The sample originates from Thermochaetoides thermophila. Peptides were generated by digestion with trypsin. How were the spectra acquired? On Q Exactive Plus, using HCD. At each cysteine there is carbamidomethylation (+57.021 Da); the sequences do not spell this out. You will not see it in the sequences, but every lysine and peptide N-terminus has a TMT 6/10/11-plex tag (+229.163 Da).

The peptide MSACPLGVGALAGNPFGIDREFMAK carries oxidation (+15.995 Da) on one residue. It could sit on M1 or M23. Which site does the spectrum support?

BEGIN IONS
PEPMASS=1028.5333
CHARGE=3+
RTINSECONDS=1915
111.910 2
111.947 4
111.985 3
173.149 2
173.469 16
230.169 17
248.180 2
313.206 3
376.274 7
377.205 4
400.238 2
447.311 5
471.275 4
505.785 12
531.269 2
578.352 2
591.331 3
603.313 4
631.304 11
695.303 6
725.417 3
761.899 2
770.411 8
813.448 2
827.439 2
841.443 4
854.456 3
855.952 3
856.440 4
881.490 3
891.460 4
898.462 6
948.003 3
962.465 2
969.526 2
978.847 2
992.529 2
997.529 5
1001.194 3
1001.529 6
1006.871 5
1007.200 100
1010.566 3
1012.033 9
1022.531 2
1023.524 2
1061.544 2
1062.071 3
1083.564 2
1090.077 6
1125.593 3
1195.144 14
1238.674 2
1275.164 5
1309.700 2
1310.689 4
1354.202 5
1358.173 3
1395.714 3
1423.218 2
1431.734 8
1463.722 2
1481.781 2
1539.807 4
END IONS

Checked against y6 2+ at 505.785, y17 2+ at 1012.033 and y21 2+ at 1195.144: M1 fits, no fit for M23. The site is M1, and the peptide is written M[Oxidation]SACPLGVGALAGNPFGIDREFMAK.

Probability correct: 99%
Peak annotations:
230.169	cleaved tag
376.274	y1
377.205	b1
400.238	b2-CH4SO
447.311	y2
471.275	b3-CH4SO
505.785	y6 2+
578.352	y3
631.304	b4-CH4SO
695.303	b4
725.417	y4
761.899	y11-NH3 2+
770.411	y11 2+
827.439	y12 2+
841.443	b6-CH4SO
854.456	y5
855.952	y13 2+
891.460	y14 2+
898.462	b7-CH4SO
948.003	y15 2+
962.465	b7
997.529	b8-CH4SO
1007.200	precursor-CH4SO 3+
1010.566	y6
1012.033	y17 2+
1022.531	precursor-H2O 3+
1090.077	y19 2+
1125.593	y7
1195.144	y21 2+
1238.674	y8
1275.164	y22 2+
1310.689	y23 2+
1354.202	y24 2+
1539.807	y11